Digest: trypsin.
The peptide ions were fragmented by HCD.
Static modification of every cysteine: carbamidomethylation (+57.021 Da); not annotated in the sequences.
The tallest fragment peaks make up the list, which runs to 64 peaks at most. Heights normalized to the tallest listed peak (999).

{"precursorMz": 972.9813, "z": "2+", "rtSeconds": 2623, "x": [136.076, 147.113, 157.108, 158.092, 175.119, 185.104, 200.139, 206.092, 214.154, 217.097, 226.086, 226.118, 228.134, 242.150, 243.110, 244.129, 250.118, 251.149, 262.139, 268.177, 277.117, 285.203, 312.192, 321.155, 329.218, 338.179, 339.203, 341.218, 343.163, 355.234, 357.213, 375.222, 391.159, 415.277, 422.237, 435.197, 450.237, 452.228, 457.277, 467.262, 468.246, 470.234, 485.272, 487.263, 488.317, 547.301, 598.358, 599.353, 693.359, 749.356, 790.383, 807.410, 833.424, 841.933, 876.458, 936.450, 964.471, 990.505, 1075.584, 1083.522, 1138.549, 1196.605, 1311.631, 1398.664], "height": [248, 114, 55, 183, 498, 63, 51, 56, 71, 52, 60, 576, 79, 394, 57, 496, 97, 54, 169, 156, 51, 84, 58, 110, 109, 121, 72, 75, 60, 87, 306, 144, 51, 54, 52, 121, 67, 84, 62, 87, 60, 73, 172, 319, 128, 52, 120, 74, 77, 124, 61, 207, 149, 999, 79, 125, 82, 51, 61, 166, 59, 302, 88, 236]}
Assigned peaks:
* 175.119 = y1 +R
* 338.179 = y2 +Y
* 452.228 = y3 +N
* 807.410 = y6 +NLQ
* 936.450 = y7 +E
* 1083.522 = y8 +F
* 1196.605 = y9 +L
* 1311.631 = y10 +D
* 1398.664 = y11 +S
* 841.933 = y13(2+) +KR
* 547.301 = b4
* 749.356 = b6 +SD
* 1138.549 = b9 +LFE
* 157.108 = y1-H2O
* 158.092 = y1-NH3
* 321.155 = y2-NH3
* 435.197 = y3-NH3
* 790.383 = y6-NH3
* 833.424 = y13-NH3(2+)
* 964.471 = p-NH3(2+)
* 200.139 = NL-CO internal
* 214.154 = LQ-CO internal
* 228.134 = NL internal
* 242.150 = LQ internal
* 243.110 = QN internal
* 244.129 = DK internal
* 277.117 = FE internal
* 285.203 = KR internal
* 391.159 = FEN internal
* 470.234 = NLQN internal
* 487.263 = DKRS internal
* 136.076 = immonium Y
Likeliest peptide: FDKRSDLFENLQNYR (prob. 0.99)
Calculated monoisotopic mass: 1943.9490 Da; Error: -0.5 ppm; Matched intensity: 63%; Cleavages seen: 10 of 14; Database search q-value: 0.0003; Neutral mass: 1943.948 Da